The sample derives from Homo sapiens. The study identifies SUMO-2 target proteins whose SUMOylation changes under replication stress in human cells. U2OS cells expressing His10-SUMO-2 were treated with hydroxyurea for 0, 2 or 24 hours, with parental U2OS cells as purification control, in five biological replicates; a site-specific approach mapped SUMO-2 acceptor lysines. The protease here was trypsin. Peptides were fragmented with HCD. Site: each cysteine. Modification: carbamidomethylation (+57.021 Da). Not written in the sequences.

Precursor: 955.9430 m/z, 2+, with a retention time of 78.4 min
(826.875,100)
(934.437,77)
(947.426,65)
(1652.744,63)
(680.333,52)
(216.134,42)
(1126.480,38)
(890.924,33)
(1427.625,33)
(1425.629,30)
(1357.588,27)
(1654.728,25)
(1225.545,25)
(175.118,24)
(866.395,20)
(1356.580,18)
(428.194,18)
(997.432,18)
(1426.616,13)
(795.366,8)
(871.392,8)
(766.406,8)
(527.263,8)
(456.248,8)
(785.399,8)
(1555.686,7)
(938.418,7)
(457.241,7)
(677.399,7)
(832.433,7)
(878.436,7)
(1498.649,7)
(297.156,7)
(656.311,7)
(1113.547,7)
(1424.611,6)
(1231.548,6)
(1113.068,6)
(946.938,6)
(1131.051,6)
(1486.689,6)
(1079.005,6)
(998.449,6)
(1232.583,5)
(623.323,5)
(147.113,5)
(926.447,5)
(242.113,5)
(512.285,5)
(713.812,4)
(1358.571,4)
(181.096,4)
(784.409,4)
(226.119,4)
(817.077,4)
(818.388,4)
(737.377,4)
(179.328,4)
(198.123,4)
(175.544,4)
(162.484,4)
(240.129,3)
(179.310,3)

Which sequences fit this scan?
[+43.0058]-SKPGAAMVEMADGYAVDR [0.99]

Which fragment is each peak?
y1 at 175.118 | PGA internal at 226.119 | b2-NH3 at 242.113 | PGAA internal at 297.156 | PGAAM internal at 428.194 | PGAAMV internal at 527.263 | y5 at 623.323 | y6 at 680.333 | b8 at 785.399 | y7 at 795.366 | y16++ at 826.875 | y8 at 866.395 | y17++ at 890.924 | prec-H2O++ at 946.938 | prec-NH3++ at 947.426 | y9 at 997.432 | y10 at 1126.480 | y11 at 1225.545 | b12 at 1231.548 | y12 at 1356.580 | y12 isotope at 1357.588 | y13 at 1427.625 | y14 at 1498.649 | y15 at 1555.686 | y16 at 1652.744

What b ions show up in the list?
b8 and b12.

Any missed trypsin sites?
None present.